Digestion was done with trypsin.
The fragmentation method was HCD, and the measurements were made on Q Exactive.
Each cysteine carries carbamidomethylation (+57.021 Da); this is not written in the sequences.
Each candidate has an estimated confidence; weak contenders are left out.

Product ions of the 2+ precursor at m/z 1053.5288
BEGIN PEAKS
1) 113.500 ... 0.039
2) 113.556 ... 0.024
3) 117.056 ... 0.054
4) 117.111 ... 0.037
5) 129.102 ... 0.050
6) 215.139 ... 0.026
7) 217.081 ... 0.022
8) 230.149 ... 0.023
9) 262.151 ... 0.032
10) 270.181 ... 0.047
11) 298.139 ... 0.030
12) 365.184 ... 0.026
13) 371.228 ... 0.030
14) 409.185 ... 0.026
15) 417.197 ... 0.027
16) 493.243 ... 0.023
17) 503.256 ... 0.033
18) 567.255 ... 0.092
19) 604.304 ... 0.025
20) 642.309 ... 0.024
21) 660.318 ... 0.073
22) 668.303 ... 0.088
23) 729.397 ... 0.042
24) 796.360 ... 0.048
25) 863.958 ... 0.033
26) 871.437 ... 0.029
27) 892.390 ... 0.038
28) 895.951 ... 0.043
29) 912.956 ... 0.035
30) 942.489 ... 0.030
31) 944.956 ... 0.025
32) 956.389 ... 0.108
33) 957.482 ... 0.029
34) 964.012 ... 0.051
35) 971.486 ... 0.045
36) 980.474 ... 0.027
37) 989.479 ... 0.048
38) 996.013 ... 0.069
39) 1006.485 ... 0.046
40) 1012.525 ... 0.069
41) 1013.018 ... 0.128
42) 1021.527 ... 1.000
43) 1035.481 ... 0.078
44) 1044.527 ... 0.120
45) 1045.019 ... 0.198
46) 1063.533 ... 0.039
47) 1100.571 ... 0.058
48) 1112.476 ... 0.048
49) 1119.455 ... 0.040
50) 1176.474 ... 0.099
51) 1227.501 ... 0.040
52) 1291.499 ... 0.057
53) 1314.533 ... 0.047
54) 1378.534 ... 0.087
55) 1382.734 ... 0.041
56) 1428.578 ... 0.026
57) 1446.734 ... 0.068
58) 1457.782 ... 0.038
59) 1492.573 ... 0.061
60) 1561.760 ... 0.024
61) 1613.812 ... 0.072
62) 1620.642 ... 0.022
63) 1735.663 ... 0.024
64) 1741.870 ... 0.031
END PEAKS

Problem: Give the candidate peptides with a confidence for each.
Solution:
1) DTVTKDNGIRPSSLEQM(ox)AK 0.99

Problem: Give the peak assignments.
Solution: 129.102 [y1-H2O], 217.081 [b2], 298.139 [b3-H2O], 365.184 [y3], 417.197 [b4], 493.243 [y4], 642.309 [b6-H2O], 660.318 [b6], 863.958 [y16-CH4SO^2], 871.437 [b16^2], 895.951 [y16^2], 942.489 [y9-CH4SO], 944.956 [b17^2], 964.012 [y18-CH4SO^2], 980.474 [b18^2], 996.013 [y18^2], 1006.485 [y9], 1021.527 [prec-CH4SO^2], 1044.527 [prec-H2O^2], 1045.019 [prec-NH3^2], 1100.571 [b10], 1382.734 [y13-CH4SO], 1446.734 [y13], 1561.760 [y14], 1613.812 [b15], 1741.870 [b16]

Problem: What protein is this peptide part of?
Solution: Trifunctional enzyme subunit beta, mitochondrial (HADHB, P55084), residues 273 to 291.